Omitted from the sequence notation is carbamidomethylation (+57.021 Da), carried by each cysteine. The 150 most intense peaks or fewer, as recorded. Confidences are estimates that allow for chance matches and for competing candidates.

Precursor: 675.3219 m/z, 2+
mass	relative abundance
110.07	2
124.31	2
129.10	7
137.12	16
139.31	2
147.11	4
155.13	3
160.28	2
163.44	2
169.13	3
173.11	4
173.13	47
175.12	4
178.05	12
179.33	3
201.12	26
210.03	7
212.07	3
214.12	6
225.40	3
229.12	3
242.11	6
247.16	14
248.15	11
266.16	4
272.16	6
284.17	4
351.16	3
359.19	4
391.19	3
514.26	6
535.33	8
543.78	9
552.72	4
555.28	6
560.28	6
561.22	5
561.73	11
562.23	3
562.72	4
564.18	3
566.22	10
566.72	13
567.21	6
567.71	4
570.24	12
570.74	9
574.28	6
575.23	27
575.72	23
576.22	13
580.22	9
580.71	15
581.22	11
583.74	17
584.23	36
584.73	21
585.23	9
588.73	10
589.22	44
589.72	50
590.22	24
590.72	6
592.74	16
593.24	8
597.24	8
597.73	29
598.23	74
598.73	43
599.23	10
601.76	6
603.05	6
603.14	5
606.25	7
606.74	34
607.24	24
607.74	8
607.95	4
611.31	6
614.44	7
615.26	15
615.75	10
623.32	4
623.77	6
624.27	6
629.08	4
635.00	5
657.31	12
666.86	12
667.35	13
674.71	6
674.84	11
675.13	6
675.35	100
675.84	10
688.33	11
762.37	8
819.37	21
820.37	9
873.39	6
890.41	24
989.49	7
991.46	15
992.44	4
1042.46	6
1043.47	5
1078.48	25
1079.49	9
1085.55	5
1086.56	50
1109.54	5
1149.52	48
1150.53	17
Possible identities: {"TVASTAMNSQSSR[Label:13C(6)15N(4)]": "99%"}
Mods: a heavy SILAC label on R13
Molecular formula: C45[13C]6H90N14[15N]4O22S
Calculated mass: 1348.6280 Da
Intensity explained: 18%
Bonds covered: 9 of 12
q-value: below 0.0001
Precursor neutral mass: 1348.629 Da
Order not fixed by the main ion series: T1-V2, S9-Q10, S12-R13
Peaks accounted for: 173.13 [a2]; 201.12 [b2]; 272.16 [b3]; 359.19 [b4]; 574.28 [y5]; 688.33 [y6]; 819.37 [y7]; 820.37 [y7 iso1]; 890.41 [y8]; 991.46 [b10]; 1078.48 [b11]; 1079.49 [b11 iso1]; 1149.52 [y11]; 1150.53 [y11 iso1]

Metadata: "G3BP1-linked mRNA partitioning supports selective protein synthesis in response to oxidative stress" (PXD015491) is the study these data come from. Sample from Homo sapiens. Enzymatic digestion was performed using trypsin. Which instrument and fragmentation? Orbitrap Fusion Lumos and HCD.